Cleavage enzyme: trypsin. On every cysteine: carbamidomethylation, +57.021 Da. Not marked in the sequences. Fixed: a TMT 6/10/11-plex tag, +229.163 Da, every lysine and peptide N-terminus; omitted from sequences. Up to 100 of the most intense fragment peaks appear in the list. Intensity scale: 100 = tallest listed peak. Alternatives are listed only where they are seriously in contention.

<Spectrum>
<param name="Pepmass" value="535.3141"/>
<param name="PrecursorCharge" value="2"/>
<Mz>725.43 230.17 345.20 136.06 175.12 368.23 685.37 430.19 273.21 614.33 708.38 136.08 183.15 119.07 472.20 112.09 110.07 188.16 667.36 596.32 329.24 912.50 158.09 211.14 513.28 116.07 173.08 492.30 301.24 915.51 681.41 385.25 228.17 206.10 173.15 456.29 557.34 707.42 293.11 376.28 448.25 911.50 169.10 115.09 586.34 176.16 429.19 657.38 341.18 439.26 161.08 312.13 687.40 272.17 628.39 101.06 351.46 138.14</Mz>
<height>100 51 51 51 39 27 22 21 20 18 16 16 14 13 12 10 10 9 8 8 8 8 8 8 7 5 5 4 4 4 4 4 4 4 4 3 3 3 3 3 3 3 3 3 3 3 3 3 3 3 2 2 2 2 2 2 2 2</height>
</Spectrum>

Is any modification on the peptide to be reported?
Modifications to report: none.

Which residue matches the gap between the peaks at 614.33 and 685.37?
The difference is 71.04, which corresponds to alanine (A), residue mass 71.04.

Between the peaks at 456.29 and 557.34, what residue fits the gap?
gap=101.05; residue=threonine (T); residue mass=101.05

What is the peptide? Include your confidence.
DPATAPLR
ID confidence: good
Runners-up: nothing close

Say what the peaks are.
ion	m/z
immonium R-NH3	112.09
y1-NH3	158.09
int PA	169.10
y1	175.12
int PL-CO	183.15
int PL	211.14
whole tag	230.17
int PATA	341.18
b1	345.20
y3-NH3	368.23
y3	385.25
y4-NH3	439.26
y4	456.29
b3	513.28
y5	557.34
a4	586.34
b4-H2O	596.32
b4	614.33
a5	657.38
b5-H2O	667.36
b5	685.37
y7-H2O	707.42
y7	725.43

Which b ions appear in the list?
b1, b3, b4 and b5.